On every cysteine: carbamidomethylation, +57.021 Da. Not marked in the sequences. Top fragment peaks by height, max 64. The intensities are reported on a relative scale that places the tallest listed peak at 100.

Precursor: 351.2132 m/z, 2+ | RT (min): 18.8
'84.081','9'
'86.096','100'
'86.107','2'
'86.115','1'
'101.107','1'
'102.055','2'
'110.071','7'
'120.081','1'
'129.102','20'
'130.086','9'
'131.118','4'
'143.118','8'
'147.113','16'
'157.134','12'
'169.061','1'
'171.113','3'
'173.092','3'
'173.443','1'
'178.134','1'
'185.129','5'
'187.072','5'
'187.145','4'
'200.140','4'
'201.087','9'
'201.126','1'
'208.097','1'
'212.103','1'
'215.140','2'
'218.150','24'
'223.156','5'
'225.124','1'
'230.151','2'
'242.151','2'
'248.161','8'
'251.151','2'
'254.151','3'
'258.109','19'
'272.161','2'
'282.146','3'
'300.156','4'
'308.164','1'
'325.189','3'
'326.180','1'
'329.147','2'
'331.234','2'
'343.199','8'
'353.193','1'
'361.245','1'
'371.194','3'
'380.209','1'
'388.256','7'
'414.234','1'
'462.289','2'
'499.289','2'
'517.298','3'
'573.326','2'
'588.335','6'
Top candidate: IAEGIAK (very high, 99%)
PTMs: none; Chemical formula: C31H56N8O10; Intensity explained: 82%; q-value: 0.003; Order not shown by the fragments: none
Annotated peaks: 84.081 K-NH3 immonium; 86.096 L/I immonium; 101.107 K immonium; 102.055 E immonium; 129.102 y1-H2O; 130.086 y1-NH3; 143.118 internal GI-CO; 147.113 y1; 157.134 a2; 169.061 internal EG-H2O; 171.113 internal GI; 173.092 internal AE-CO; 185.129 b2; 187.072 internal EG; 200.140 y2-H2O; 201.087 internal AE; 201.126 y2-NH3; 218.150 y2; 242.151 internal GIA; 258.109 internal AEG; 282.146 internal EGI-H2O; 300.156 internal EGI; 331.234 y3; 343.199 a4; 371.194 b4; 388.256 y4; 499.289 y5-H2O; 517.298 y5; 588.335 y6

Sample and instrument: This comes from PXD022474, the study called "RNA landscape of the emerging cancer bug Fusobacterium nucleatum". Taxon: Fusobacterium nucleatum subsp. nucleatum ATCC 23726. Sample conditions: strain: ATCC 23726. The protein sample was treated with trypsin for digestion. Acquisition details: instrument Orbitrap Fusion, fragmentation HCD.